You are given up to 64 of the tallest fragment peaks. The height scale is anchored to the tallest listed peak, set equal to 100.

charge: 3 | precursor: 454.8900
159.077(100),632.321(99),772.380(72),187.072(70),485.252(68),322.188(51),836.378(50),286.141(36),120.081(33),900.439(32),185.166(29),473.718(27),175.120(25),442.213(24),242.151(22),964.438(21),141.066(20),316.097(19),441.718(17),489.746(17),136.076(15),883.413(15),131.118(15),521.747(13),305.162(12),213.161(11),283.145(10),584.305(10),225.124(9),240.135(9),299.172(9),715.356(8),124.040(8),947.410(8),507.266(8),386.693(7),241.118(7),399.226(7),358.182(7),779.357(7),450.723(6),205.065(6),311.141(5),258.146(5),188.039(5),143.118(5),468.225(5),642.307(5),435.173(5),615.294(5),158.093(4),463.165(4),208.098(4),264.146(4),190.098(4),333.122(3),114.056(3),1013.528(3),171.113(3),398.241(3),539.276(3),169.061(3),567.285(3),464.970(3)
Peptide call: DAVLQGM[Oxidation]FYFR - 99%
Modifications: oxidation on M7; Explained intensity: 76%; Bond coverage: 9 of 10; Source protein: Glutamate--cysteine ligase catalytic subunit (GCLC, P48506); Protein positions: 477-487; Species: Homo sapiens; Precursor neutral mass: 1361.648 Da
Fragment assignments:
* 120.08 = imm F
* 136.08 = imm Y
* 143.12 = internal AV-CO
* 158.09 = y1-NH3
* 159.08 = a2
* 169.06 = b2-H2O
* 171.11 = internal AV
* 175.12 = y1
* 185.17 = internal VL-CO
* 187.07 = b2
* 205.07 = internal GM[Oxidation]
* 213.16 = internal VL
* 242.15 = internal LQ
* 258.15 = a3
* 283.15 = internal FY-CO
* 286.14 = b3
* 299.17 = internal LQG
* 305.16 = y2-NH3
* 311.14 = internal FY
* 322.19 = y2
* 333.12 = internal QGM[Oxidation]
* 398.24 = internal VLQG
* 399.23 = b4
* 468.23 = y3-NH3
* 485.25 = y3
* 567.29 = b6-NH3
* 584.31 = b6
* 615.29 = y4-NH3
* 632.32 = y4
* 715.36 = y5-CH4SO
* 772.38 = y6-CH4SO
* 779.36 = y5
* 836.38 = y6
* 900.44 = y7-CH4SO
* 947.41 = y7-NH3
* 964.44 = y7
* 1013.53 = y8-CH4SO

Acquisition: Sampled organism(s): Homo sapiens. Digestion: trypsin. Fragment ions were generated by HCD.